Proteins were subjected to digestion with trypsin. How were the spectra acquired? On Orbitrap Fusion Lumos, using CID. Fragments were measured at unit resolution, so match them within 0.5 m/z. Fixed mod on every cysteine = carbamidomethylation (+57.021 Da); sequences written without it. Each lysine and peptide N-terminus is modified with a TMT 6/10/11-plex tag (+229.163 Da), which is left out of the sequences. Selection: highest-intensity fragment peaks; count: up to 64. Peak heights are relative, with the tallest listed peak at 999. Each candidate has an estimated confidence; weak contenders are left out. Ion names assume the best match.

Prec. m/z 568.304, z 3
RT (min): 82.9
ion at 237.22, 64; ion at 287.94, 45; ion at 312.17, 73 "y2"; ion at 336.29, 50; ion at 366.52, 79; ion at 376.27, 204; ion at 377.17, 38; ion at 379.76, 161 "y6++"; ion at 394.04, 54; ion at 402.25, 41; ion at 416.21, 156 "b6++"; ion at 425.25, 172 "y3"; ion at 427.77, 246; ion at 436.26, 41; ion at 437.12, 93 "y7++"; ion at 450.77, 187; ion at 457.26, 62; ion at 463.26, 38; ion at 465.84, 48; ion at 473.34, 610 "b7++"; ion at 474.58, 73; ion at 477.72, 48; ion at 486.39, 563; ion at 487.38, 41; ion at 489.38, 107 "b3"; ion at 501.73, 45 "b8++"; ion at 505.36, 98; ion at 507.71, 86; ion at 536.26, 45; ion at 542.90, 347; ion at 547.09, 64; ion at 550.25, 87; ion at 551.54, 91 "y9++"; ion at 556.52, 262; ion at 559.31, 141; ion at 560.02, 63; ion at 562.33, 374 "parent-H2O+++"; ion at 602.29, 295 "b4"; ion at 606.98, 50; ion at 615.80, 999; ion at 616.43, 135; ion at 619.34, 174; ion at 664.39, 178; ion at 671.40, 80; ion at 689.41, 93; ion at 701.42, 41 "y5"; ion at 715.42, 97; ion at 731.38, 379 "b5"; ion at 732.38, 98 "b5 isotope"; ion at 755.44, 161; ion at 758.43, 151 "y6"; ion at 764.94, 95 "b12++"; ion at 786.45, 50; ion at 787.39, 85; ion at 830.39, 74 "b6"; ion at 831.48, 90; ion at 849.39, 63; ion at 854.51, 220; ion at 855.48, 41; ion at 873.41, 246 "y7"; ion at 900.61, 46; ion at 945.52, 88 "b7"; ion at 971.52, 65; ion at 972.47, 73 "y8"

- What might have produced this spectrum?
  SATLEVDGEFLHR
Confidence: 0.99

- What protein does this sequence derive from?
  Intercellular adhesion molecule 3 (ICAM3, P32942), residues 376 to 388.

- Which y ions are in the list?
  y2, y3, y5, y6, y7, y8 and y9.